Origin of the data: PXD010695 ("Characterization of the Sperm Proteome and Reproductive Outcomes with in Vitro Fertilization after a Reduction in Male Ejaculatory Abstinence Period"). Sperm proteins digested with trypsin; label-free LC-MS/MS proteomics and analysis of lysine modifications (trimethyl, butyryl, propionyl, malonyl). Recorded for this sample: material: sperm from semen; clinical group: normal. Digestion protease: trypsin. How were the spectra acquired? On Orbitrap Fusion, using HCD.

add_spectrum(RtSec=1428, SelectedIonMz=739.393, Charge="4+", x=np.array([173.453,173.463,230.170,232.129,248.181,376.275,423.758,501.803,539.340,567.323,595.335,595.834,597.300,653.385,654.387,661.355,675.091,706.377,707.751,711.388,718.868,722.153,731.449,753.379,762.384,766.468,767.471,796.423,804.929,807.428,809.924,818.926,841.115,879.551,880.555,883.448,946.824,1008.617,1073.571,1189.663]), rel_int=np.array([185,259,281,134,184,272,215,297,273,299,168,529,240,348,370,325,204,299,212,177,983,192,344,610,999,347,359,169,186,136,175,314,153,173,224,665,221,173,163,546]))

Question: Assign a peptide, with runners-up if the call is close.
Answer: [TMT6plex]-SGK[TMT6plex]DGVMGMN[Deamidated]SIEPAK[TMT6plex]ETTTNV (confident)

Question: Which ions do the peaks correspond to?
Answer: tag ion = 230.170; y2 = 232.129; b4 2+ = 423.758; b6 2+ = 501.803; b7 2+ = 567.323; y9 2+ = 595.335; b8 2+ = 595.834; b9 2+ = 661.355; b10 2+ = 718.868; b11-H2O 2+ = 753.379; b11 2+ = 762.384; b17 3+ = 807.428; b12-H2O 2+ = 809.924; b12 2+ = 818.926; b18 3+ = 841.115; b13 2+ = 883.448; y9 = 1189.663